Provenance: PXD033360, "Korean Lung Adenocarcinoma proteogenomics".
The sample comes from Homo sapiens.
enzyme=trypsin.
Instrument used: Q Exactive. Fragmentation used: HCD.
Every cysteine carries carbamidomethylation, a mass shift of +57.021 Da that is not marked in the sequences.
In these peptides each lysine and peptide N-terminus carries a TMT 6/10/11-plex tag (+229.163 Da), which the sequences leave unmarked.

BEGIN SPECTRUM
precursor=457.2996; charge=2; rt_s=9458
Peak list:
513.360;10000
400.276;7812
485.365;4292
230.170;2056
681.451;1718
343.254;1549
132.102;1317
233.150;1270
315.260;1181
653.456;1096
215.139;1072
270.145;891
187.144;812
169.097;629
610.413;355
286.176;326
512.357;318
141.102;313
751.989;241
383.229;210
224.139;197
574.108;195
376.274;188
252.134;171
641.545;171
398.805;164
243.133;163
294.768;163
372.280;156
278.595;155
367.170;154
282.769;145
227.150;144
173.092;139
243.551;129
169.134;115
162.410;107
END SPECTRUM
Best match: LGIPATI
Estimated probability: 98%
Runners-up: none
Modifications: only the fixed ones | Elemental formula: C40[13C]4H77N8[15N]O11 | Calculated monoisotopic mass: 912.5847 Da | Precursor error: -0.1 ppm | Intensity explained: 91% | Backbone bonds with an ion: 6 of 6 | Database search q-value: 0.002 | Protein: Serine dehydratase-like (SDSL, Q96GA7) | Location: 86-92 | Residues the ladder does not order: none
Ion assignments: 132.102 -> y1; 233.150 -> y2; 343.254 -> b1; 400.276 -> b2; 513.360 -> b3; 610.413 -> b4; 681.451 -> b5; 215.139 -> y2-H2O; 286.176 -> y3-H2O; 383.229 -> y4-H2O; 315.260 -> a1; 372.280 -> a2; 485.365 -> a3; 653.456 -> a5; 141.102 -> int(PA-CO); 169.097 -> int(PA); 173.092 -> int(AT); 252.134 -> int(PAT-H2O); 270.145 -> int(PAT); 230.170 -> cleaved tag